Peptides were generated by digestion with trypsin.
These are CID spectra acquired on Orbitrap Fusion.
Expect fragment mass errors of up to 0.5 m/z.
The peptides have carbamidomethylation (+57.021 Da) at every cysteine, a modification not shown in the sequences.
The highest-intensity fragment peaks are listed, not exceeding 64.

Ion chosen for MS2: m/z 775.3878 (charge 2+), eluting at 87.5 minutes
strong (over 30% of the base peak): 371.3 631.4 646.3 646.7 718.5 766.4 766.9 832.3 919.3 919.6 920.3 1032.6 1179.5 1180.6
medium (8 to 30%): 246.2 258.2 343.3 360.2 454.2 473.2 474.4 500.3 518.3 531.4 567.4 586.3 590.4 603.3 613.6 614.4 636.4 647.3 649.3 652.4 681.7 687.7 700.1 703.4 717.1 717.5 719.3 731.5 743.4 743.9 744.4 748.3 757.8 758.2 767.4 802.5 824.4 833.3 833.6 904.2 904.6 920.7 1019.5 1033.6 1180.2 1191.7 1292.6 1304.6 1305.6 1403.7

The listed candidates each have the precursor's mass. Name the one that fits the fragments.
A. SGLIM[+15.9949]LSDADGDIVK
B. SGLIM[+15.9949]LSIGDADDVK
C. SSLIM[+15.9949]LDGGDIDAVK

A, namely SGLIM[+15.9949]LSDADGDIVK.

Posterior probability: 99%
Assigned peaks: 246.2 y(2) | 258.2 b(3) | 343.3 a(4) | 371.3 b(4) | 500.3 b(5)-H2O | 518.3 b(5) | 531.4 y(5) | 590.4 y(11)^2+ | 603.3 a(6) | 631.4 b(6) | 646.3 y(6) | 703.4 y(13)^2+ | 717.5 y(7) | 718.5 b(7) | 719.3 b(7) 13C | 766.4 parent-H2O^2+ | 832.3 y(8) | 833.3 y(8) 13C | 833.6 b(8) | 904.6 b(9) | 919.3 y(9) | 1019.5 b(10) | 1032.6 y(10) | 1033.6 y(10) 13C | 1179.5 y(11) | 1191.7 b(12) | 1292.6 y(12) | 1304.6 b(13) | 1305.6 b(13) 13C | 1403.7 b(14)